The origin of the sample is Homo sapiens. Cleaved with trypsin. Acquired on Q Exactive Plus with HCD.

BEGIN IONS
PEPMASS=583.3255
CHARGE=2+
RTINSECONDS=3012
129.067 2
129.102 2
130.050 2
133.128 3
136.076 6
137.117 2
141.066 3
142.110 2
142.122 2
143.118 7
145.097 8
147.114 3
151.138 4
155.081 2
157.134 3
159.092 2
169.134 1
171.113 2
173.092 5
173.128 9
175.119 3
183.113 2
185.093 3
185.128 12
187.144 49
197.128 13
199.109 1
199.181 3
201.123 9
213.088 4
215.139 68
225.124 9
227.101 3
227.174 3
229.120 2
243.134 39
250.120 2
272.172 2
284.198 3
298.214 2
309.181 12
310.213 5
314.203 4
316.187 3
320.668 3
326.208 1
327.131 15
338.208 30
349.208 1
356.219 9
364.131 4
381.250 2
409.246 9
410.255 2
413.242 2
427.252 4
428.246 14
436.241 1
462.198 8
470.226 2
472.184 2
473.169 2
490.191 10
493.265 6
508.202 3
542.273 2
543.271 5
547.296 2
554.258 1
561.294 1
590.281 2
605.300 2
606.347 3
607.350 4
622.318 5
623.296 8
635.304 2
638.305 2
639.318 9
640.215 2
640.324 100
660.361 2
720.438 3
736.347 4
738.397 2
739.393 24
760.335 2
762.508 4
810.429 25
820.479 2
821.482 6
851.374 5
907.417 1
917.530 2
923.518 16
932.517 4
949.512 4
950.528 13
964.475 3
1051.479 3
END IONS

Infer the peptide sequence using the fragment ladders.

The precursor's neutral mass is 1164.636 Da, given m/z 583.3255 and charge 2+.

y ladder, starting at 19.018 for water plus a proton, read from the C-terminus:
y1 151.138: +132.120 = K(+4.03)
y2 314.203: +163.065 = Y
y3 428.246: +114.043 = N
y4 543.271: +115.025 = D
y5 640.324: +97.053 = P
y6 739.393: +99.069 = V
y7 810.429: +71.036 = A
y8 923.518: +113.089 = L/I
MH+ exceeds the last y ion by 242.13, corresponding to possibly E + L/I, or K + N (order not shown)

Stepping through the b ions from the N-terminus, beginning from a proton (1.007):
b2 243.134: +242.127 = possibly E + L/I, or K + N (order not shown)
b3 356.219: +113.085 = L/I
b4 427.252: +71.033 = A
b 738.397: +311.145 = a gap, not read here
The last b ion falls 409.24 short of MH+ minus water, which corresponds to a gap, not read here

From these steps alone: [gap 242.127]LAVPDNYK[Label:2H(4)]. Mass does not tell L from I, so L stands for either.

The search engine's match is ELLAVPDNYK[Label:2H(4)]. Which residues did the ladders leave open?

EL weighs 242.127, for the gap of 242.127.
Calculated mass 1164.633 Da; observed 1164.636 Da.

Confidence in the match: confident, 99%
Ion assignments:
y1-H2O 133.128
Y immonium 136.076
int AV-CO 143.118
y1 151.138
int LA-CO 157.134
int VP-CO 169.134
int AV 171.113
int PD-CO 185.093
int LA 185.128
int VP 197.128
int LL-CO 199.181
int PD 213.088
a2 215.139
b2-H2O 225.124
int LL 227.174
b2 243.134
int LAV 284.198
int LLA 298.214
y2 314.203
y5^2 320.668
int PDN 327.131
b3-H2O 338.208
b3 356.219
int LAVP 381.250
b4-H2O 409.246
b4 427.252
y3 428.246
int PDNY 490.191
y4 543.271
y5-H2O 622.318
y5-NH3 623.296
y5 640.324
b7 738.397
y6 739.393
y7 810.429
y8 923.518